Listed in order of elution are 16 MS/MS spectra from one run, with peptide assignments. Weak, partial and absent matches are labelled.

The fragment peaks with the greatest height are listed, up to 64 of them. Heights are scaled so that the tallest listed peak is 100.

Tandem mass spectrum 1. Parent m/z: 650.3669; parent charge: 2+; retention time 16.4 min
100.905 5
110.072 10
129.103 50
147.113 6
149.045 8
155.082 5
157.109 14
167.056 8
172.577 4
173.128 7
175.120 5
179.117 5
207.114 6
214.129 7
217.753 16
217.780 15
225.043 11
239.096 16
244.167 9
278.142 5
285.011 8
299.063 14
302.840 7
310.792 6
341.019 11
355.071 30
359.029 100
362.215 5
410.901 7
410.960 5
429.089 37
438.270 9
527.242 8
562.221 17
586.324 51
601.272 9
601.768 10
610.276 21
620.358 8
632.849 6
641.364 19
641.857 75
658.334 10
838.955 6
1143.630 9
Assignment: RGPPPRSGGPPPK (prob. 0.90)
Backbone bonds with an ion: 5 of 12
Interpreted peaks: prec-NH3²⁺ at 641.86, y1-H2O at 129.10, prec-H2O²⁺ at 641.36, y2 at 244.17, y4 at 438.27, y12 at 1143.63, b2 at 214.13, y1 at 147.11

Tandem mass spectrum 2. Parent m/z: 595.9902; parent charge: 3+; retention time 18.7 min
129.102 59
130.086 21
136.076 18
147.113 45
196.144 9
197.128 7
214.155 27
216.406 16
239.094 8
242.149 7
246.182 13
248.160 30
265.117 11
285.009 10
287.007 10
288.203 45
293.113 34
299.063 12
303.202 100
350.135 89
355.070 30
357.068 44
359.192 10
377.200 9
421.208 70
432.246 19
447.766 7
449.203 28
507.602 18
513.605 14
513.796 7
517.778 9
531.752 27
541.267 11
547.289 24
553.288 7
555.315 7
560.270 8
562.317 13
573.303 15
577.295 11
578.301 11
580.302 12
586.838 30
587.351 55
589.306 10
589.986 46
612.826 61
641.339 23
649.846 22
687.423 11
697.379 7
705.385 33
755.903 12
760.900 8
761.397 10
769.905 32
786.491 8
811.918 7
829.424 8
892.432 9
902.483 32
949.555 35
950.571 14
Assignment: RSRPLNAVSQDGKETK (prob. 0.90)
Backbone bonds with an ion: 7 of 15
Interpreted peaks: b11²⁺ at 612.83, y1-H2O at 129.10, prec-H2O³⁺ at 589.99, y1 at 147.11, b13²⁺ at 705.39, b14²⁺ at 769.91, y2 at 248.16, b12²⁺ at 641.34, y1-NH3 at 130.09, y5 at 562.32, b14-NH3²⁺ at 761.40, y3-H2O at 359.19, y3 at 377.20, y8 at 892.43, b14-H2O²⁺ at 760.90, b10²⁺ at 555.32, b8²⁺ at 447.77, b15-NH3²⁺ at 811.92

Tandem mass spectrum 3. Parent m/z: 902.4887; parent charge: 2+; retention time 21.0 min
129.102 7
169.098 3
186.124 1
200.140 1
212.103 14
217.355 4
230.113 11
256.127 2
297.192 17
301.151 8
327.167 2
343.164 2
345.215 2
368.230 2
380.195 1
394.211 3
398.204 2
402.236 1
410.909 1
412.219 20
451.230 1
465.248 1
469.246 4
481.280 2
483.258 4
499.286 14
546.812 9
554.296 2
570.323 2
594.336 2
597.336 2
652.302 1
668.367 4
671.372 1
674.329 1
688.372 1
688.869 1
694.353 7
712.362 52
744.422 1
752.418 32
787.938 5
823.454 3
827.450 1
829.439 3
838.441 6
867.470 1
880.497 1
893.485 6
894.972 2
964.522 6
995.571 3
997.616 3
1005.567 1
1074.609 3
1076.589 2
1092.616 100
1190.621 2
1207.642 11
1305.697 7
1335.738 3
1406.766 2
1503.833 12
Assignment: ASAAPAKDPPARTAPGPTK (prob. 0.99)
Backbone bonds with an ion: 14 of 18 | Protein's organism: Mus musculus
Interpreted peaks: y11 at 1092.62, b8 at 712.36, y15²⁺ at 752.42, internal-PAKD at 412.22, internal-PAK at 297.19, y5 at 499.29, b3-H2O at 212.10, y15 at 1503.83, y12 at 1207.64, b3 at 230.11, y11²⁺ at 546.81, b4 at 301.15, y1-H2O at 129.10, b8-H2O at 694.35, b14 at 1305.70, prec-H2O²⁺ at 893.49, y16²⁺ at 787.94, y13²⁺ at 668.37, b6 at 469.25, y10 at 995.57, y11-H2O at 1074.61, y17²⁺ at 823.45, y13 at 1335.74, internal-AP at 169.10, b18²⁺ at 829.44, b7 at 597.34, internal-SAAP at 327.17, internal-PPARTA at 594.34, y3 at 345.22, y14 at 1406.77, b5 at 398.20, internal-GPT at 256.13, internal-APAK at 368.23, y5-H2O at 481.28, y12-NH3 at 1190.62, y6 at 570.32, b6-H2O at 451.23, b5-H2O at 380.20, y4 at 402.24, y9-H2O at 880.50, internal-AK at 200.14, y7 at 671.37

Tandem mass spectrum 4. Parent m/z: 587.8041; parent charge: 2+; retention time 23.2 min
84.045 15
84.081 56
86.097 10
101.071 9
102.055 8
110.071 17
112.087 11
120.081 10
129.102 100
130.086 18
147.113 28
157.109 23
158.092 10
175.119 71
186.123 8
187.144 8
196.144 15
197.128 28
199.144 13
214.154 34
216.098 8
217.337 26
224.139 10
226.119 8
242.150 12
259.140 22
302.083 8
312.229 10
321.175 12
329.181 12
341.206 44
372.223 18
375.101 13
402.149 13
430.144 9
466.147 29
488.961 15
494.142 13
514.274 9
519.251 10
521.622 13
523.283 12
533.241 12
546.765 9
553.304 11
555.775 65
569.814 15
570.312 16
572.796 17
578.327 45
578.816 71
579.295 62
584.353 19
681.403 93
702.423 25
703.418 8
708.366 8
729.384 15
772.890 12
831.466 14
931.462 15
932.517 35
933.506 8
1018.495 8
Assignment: RSPSPMGTSVR (prob. 0.90)
Backbone bonds with an ion: 3 of 10 | Protein's organism: Mus musculus
Interpreted peaks: y1 at 175.12, prec-NH3²⁺ at 579.30, y1-H2O at 157.11, y7-H2O at 729.38, y9 at 931.46, imm(R-NH3) at 112.09, y1-NH3 at 158.09, y10 at 1018.50

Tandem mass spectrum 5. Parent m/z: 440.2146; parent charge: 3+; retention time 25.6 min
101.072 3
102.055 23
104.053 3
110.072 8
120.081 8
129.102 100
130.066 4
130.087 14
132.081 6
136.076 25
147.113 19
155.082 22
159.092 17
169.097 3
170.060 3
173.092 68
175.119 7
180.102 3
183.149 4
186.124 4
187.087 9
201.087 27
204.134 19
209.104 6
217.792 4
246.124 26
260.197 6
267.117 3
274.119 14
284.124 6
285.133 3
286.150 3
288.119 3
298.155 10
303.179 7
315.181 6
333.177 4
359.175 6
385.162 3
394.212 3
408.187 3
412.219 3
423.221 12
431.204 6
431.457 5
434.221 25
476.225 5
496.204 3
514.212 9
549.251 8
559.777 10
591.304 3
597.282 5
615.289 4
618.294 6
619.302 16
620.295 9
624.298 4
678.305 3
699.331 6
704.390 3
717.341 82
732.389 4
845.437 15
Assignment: AESWKPADTEGK (prob. 0.99)
Backbone bonds with an ion: 11 of 11 | Protein's organism: Mus musculus
Interpreted peaks: y1-H2O at 129.10, y7 at 717.34, a2 at 173.09, b2 at 201.09, internal-SW-CO at 246.12, y4 at 434.22, imm(E) at 102.06, y2 at 204.13, y1 at 147.11, imm(W) at 159.09, y8 at 845.44, internal-SW at 274.12, y1-NH3 at 130.09, y8²⁺ at 423.22, y10²⁺ at 559.78, y6 at 620.30, internal-PADTE at 514.21, y5 at 549.25, internal-WK at 315.18, y4-NH3²⁺ at 209.10, internal-PAD at 284.12, y7²⁺ at 359.18, y7-H2O at 699.33, y2-H2O at 186.12, y11-H2O²⁺ at 615.29, y3 at 333.18, y11²⁺ at 624.30, internal-KPAD at 412.22, internal-PA at 169.10, b3 at 288.12

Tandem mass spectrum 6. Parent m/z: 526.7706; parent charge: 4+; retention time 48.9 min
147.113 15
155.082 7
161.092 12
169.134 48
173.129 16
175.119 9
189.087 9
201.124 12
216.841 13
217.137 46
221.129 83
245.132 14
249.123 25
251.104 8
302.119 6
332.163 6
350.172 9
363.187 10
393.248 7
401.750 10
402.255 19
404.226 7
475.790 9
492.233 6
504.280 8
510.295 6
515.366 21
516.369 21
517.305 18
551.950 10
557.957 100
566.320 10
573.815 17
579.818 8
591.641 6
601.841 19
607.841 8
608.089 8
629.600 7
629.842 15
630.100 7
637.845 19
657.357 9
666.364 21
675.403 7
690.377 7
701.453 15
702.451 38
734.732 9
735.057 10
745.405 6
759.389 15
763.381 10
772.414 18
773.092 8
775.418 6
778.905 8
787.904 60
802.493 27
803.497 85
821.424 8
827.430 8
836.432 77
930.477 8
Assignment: IMSTPGGEEAIERLKESEK (prob. 0.99)
Backbone bonds with an ion: 11 of 18 | Protein's organism: Mus musculus
Interpreted peaks: y15³⁺ at 557.96, y15²⁺ at 836.43, y14²⁺ at 787.90, a2 at 217.14, y11²⁺ at 666.36, y10²⁺ at 601.84, y1 at 147.11, y13²⁺ at 759.39, b2 at 245.13, y3 at 363.19, y9²⁺ at 566.32, y11-H2O²⁺ at 657.36, y14-H2O²⁺ at 778.91, y17²⁺ at 930.48, y15-H2O²⁺ at 827.43, y16³⁺ at 591.64, y4 at 492.23, b3 at 332.16

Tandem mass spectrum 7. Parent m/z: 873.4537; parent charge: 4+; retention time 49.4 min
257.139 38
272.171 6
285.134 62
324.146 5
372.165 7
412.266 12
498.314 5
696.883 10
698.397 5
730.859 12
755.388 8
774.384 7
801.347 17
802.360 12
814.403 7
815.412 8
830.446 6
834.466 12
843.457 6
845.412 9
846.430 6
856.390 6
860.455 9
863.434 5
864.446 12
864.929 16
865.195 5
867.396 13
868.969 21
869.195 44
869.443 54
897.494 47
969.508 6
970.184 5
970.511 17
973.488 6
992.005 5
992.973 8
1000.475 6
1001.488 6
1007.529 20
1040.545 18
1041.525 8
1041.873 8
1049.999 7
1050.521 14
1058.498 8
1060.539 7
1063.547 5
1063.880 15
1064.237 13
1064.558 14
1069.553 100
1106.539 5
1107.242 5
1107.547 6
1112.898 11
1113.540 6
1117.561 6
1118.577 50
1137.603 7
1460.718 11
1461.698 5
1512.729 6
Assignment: HFSVNTDYPRPVQSNSLGVPNGETAPPLKGRR (prob. 0.90)
Backbone bonds with an ion: 11 of 31 | Protein's organism: Mus musculus
Interpreted peaks: y30³⁺ at 1069.55, b2 at 285.13, prec-NH3⁴⁺ M+1 at 869.44, y31³⁺ at 1118.58, y25³⁺ at 897.49, prec-NH3⁴⁺ at 869.20, a2 at 257.14, prec-H2O⁴⁺ at 868.97, y28³⁺ at 1007.53, y29³⁺ at 1040.55, b7 at 801.35, y7²⁺ at 412.27, y13²⁺ at 696.88, b19-NH3²⁺ at 1041.53, b19²⁺ at 1050.00, y22²⁺ at 1137.60, b3 at 372.17, y27³⁺ at 969.51, b18²⁺ at 1000.48, y9²⁺ at 498.31

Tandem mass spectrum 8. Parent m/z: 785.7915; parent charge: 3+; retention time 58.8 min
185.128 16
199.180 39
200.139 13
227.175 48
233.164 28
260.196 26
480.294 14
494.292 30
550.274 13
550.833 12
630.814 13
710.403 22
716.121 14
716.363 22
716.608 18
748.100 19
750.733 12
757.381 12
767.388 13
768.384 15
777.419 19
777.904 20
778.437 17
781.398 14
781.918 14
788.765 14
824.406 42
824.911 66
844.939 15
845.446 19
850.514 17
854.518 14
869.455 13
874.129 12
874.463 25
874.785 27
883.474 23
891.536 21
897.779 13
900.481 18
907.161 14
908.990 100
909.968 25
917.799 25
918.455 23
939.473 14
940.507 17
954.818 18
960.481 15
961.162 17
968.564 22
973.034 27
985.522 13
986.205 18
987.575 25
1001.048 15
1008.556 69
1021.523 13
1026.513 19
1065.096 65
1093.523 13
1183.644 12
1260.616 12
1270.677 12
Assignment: ILIAKPIMFRGEVRLNVEEK (prob. 0.60)
Interpreted peaks: y15²⁺ at 908.99, y17²⁺ at 1008.56, y18²⁺ at 1065.10, b2 at 227.18, a2 at 199.18, y16²⁺ at 973.03, y18³⁺ at 710.40, y19³⁺ at 748.10, y15-NH3²⁺ at 900.48

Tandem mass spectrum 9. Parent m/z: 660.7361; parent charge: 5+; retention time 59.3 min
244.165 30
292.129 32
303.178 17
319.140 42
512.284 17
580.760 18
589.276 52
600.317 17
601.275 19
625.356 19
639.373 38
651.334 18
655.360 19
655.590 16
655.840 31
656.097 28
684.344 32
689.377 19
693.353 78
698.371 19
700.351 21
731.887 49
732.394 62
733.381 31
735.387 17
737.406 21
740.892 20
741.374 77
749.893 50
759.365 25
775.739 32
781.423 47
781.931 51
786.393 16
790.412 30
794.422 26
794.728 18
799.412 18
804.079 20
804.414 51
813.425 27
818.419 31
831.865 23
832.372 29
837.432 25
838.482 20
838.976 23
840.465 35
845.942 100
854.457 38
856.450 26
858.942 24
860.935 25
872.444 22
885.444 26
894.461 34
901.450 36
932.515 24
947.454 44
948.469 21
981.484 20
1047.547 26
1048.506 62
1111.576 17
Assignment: NGFIQSLKDDPSQSANVLGEAQKLNDSQAPK (prob. 0.90)
Backbone bonds with an ion: 8 of 30 | Protein's organism: Staphylococcus aureus
Interpreted peaks: y13²⁺ at 693.35, y14-NH3²⁺ at 741.37, y14²⁺ at 749.89, b3 at 319.14, y13-H2O²⁺ at 684.34, y12-H2O²⁺ at 655.84, y2 at 244.17, y16²⁺ at 856.45, y7 at 759.37, y8 at 872.44, y14-H2O²⁺ at 740.89, y11²⁺ at 600.32, y5-H2O at 512.28, y10-NH3 at 1111.58

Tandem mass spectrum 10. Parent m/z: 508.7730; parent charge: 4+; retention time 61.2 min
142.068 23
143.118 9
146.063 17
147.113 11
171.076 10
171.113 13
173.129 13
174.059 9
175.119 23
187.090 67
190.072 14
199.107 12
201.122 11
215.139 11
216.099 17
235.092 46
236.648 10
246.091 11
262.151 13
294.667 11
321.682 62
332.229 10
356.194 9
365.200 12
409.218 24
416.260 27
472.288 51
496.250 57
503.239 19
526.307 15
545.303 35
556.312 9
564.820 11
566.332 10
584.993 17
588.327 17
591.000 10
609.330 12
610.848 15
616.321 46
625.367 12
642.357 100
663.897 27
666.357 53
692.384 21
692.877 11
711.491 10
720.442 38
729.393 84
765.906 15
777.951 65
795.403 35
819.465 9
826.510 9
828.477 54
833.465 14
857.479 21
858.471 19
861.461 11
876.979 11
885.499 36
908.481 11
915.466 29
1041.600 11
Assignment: MMNTDLSRILKSPEIQR (prob. 0.99)
Backbone bonds with an ion: 11 of 16 | Protein's organism: Mus musculus
Interpreted peaks: y5 at 642.36, y6 at 729.39, y13²⁺ at 777.95, y5²⁺ at 321.68, y14²⁺ at 828.48, a2 at 235.09, y12²⁺ at 720.44, y15²⁺ at 885.50, y4 at 545.30, y3 at 416.26, y11²⁺ at 663.90, y1 at 175.12, y7 at 857.48, internal-NT at 216.10, internal-LS-CO at 173.13, y6²⁺ at 365.20, y15-NH3²⁺ at 876.98, internal-MN at 246.09, internal-LS at 201.12, y14-H2O²⁺ at 819.47, y6-H2O²⁺ at 356.19
Likely also present: MRQSILEGLSFSR/3 at m/z 508.61, with y2 at 262.15, y3 at 409.22, y4 at 496.25, b4 at 503.24, b5 at 616.32, y6 at 666.36, y7 at 795.40, y8 at 908.48, b8 at 915.47

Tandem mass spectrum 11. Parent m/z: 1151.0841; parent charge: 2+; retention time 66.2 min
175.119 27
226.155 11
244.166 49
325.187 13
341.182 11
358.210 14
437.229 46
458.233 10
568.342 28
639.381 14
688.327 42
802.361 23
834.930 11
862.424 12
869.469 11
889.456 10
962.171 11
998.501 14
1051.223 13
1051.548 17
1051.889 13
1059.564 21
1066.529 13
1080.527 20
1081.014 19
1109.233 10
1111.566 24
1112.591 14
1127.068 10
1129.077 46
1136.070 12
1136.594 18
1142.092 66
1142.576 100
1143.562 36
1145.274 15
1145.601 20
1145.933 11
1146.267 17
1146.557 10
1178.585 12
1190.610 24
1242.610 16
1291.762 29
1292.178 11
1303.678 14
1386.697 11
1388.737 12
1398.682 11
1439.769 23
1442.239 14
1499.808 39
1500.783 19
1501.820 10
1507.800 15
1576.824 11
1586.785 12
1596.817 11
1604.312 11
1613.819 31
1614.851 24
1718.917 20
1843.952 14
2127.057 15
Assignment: [Acetyl]-STARTENPVIMGLSSQNGQLR (prob. 0.90)
Backbone bonds with an ion: 9 of 20 | Protein's organism: Mus musculus
Interpreted peaks: prec-NH3²⁺ at 1142.58, prec-H2O²⁺ at 1142.09, b6 at 688.33, y14 at 1499.81, y15 at 1613.82, y1 at 175.12, b10 at 1111.57, y11 at 1190.61, b7 at 802.36, y10 at 1059.56, b11 at 1242.61, b20 at 2127.06, b9 at 998.50, y12 at 1303.68, y17 at 1843.95, b15 at 1586.79, y15-NH3 at 1596.82, b4 at 458.23, y8 at 889.46

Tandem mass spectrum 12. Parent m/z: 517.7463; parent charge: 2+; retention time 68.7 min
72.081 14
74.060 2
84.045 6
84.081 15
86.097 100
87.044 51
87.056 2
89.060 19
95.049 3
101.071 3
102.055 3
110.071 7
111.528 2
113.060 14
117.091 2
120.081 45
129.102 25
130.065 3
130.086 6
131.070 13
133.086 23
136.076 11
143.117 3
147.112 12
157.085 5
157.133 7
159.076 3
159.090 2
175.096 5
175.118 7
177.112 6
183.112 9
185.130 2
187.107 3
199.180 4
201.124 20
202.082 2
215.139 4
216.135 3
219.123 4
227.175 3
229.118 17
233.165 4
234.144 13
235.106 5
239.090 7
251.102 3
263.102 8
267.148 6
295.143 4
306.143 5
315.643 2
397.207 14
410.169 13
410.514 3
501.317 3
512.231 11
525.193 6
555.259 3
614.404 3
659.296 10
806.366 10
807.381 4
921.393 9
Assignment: IDFFDYSK (prob. 0.99)
Backbone bonds with an ion: 7 of 7 | Protein's organism: Mus musculus
Interpreted peaks: imm(L/I) at 86.10, imm(F) at 120.08, y1-H2O at 129.10, a2 at 201.12, b2 at 229.12, imm(K-NH3) at 84.08, y3 at 397.21, internal-DFF at 410.17, y2 at 234.14, y1 at 147.11, imm(Y) at 136.08, y4 at 512.23, y6 at 806.37, y5 at 659.30, y7 at 921.39, internal-DF at 263.10, y1-NH3 at 130.09, internal-DFFD at 525.19, internal-FF-CO at 267.15, internal-DF-CO at 235.11, internal-FF at 295.14, internal-YS at 251.10, y2-H2O at 216.14

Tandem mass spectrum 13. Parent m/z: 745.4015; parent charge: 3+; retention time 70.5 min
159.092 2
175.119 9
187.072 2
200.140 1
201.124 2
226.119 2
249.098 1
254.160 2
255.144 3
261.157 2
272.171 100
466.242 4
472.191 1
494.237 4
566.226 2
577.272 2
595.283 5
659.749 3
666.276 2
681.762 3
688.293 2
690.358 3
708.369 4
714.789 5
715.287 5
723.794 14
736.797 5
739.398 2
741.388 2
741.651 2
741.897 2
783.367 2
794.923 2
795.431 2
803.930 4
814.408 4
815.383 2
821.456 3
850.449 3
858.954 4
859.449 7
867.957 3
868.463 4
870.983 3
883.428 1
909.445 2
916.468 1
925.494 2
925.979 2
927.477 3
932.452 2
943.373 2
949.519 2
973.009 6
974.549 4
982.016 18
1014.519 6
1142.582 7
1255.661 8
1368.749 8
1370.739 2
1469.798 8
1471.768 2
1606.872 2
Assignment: IDQHTLLQSIVNRTDLDPR (prob. 0.90)
Backbone bonds with an ion: 8 of 18 | Protein's organism: Mus musculus
Interpreted peaks: y2 at 272.17, b17²⁺ at 982.02, y1 at 175.12, b15-NH3²⁺ at 859.45, b17-H2O²⁺ at 973.01, b5 at 595.28, b15²⁺ M+1 at 868.46, b15-H2O²⁺ at 858.95, b6 at 708.37, b4 at 494.24, a4 at 466.24, b15²⁺ at 867.96, y2-NH3 at 255.14, b7 at 821.46, b6-H2O at 690.36, y15²⁺ at 870.98, b5-H2O at 577.27, b8 at 949.52, a2 at 201.12, y2-H2O at 254.16, prec-H2O³⁺ at 739.40

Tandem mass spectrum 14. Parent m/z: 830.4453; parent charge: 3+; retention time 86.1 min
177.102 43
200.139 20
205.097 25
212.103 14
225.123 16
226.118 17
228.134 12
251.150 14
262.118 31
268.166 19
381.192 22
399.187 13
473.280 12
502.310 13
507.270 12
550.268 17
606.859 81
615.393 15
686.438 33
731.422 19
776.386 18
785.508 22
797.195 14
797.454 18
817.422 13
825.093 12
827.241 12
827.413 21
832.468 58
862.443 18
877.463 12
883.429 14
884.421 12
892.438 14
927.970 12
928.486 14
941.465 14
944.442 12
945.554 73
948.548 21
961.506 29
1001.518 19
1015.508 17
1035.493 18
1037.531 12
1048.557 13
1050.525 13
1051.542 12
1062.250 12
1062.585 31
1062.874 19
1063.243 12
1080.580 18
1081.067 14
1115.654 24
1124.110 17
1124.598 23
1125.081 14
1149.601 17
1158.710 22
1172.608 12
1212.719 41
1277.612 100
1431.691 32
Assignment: [Acetyl]-SLSSAFRAVSNDPGIITWRIEK (prob. 0.99)
Backbone bonds with an ion: 11 of 21 | Protein's organism: Mus musculus
Interpreted peaks: b12 at 1277.61, y10²⁺ at 606.86, y7 at 945.55, y6 at 832.47, y10 at 1212.72, b14 at 1431.69, b9 at 961.51, y9 at 1115.65, internal-PGI at 268.17, y5 at 731.42, b8 at 862.44, y19²⁺ at 1080.58, y20²⁺ at 1124.11, b2-H2O at 225.12, b10 at 1048.56, b4-H2O at 399.19, y7²⁺ at 473.28

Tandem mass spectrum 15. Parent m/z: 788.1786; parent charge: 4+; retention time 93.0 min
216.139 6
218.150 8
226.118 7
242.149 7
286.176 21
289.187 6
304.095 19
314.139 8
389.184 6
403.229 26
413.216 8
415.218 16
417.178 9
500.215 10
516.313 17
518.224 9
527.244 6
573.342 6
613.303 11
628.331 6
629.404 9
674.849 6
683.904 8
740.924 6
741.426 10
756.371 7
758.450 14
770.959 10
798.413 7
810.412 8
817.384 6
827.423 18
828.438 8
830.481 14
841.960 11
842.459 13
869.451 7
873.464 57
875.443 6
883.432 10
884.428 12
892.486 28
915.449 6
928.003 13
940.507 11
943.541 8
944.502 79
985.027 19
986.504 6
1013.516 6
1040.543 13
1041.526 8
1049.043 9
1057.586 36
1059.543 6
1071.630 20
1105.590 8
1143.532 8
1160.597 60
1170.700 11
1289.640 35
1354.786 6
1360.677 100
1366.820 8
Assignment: AQNVTLEAILQNATSDNPVVQLSAVQAARK (prob. 0.90)
Backbone bonds with an ion: 14 of 29 | Protein's organism: Mus musculus
Interpreted peaks: y17²⁺ at 892.49, y10 at 1071.63, y19²⁺ at 985.03, b8 at 827.42, y8 at 830.48, y20-NH3²⁺ at 1040.54, y18²⁺ at 928.00, y16²⁺ M+1 at 842.46, y11 at 1170.70, y16²⁺ at 841.96, b9 at 940.51, y14²⁺ M+1 at 741.43, y20²⁺ at 1049.04, y13²⁺ at 683.90, b8-NH3 at 810.41, y13 at 1366.82, y21²⁺ at 1105.59, b4 at 413.22, y14²⁺ at 740.92, y5 at 573.34
Likely also present: TIAECLADELINAAK/2 at m/z 787.91, with y2 at 218.15, b3 at 286.18, y3 at 289.19, y4 at 403.23, b4 at 415.22, y5 at 516.31, b5 at 518.22, y8 at 873.46, y9 at 944.50, y10 at 1057.59, y11 at 1160.60, y12 at 1289.64, y13 at 1360.68

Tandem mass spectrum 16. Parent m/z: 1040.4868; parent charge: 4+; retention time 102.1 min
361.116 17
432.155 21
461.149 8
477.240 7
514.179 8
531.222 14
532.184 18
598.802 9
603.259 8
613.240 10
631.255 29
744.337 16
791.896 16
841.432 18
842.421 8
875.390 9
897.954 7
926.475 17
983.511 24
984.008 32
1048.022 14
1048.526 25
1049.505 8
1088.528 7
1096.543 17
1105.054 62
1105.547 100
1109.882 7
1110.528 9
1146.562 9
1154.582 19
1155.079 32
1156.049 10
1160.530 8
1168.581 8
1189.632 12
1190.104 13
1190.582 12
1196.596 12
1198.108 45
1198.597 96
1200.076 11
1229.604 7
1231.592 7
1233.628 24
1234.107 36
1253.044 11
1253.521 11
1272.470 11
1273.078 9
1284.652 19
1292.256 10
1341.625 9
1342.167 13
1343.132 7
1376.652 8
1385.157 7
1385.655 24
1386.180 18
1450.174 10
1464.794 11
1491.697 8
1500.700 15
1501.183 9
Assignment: TDEDAVLMDGLTESDTASVNENGLVTVADYISRAESQSR (prob. 0.99)
Backbone bonds with an ion: 20 of 38 | Protein's organism: Mus musculus
Interpreted peaks: y20²⁺ M+1 at 1105.55, y20²⁺ at 1105.05, y22²⁺ at 1198.11, y18²⁺ M+1 at 984.01, y21²⁺ M+1 at 1155.08, b6 at 631.26, y19²⁺ M+1 at 1048.53, y23²⁺ at 1233.63, y18²⁺ at 983.51, y21²⁺ at 1154.58, y15²⁺ at 841.43, b5 at 532.18, y17²⁺ at 926.48, y20-NH3²⁺ at 1096.54, b7 at 744.34, y14²⁺ at 791.90, y19²⁺ at 1048.02, y10 at 1196.60, b6-H2O at 613.24, y25²⁺ at 1341.63, y10²⁺ at 598.80, b8 at 875.39, a6 at 603.26, y26-NH3²⁺ at 1376.65, b4 at 461.15, b5-H2O at 514.18, y28-NH3²⁺ at 1491.70, b11 at 1160.53, y26²⁺ at 1385.16, y16²⁺ at 897.95, y4 at 477.24

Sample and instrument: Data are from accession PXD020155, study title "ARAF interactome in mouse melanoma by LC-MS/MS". Source species: Mus musculus. Experimental condition: strain: NRAS-mutated mouse melanoma cells; material: cultured melanoma cells; medium: HAM F-12 with 10% fetal bovine serum; extract: anti-ARAF immunoprecipitation, on-bead tryptic digest. Enzyme: trypsin. For these measurements the instrument was Q Exactive HF-X and fragmentation was done by HCD.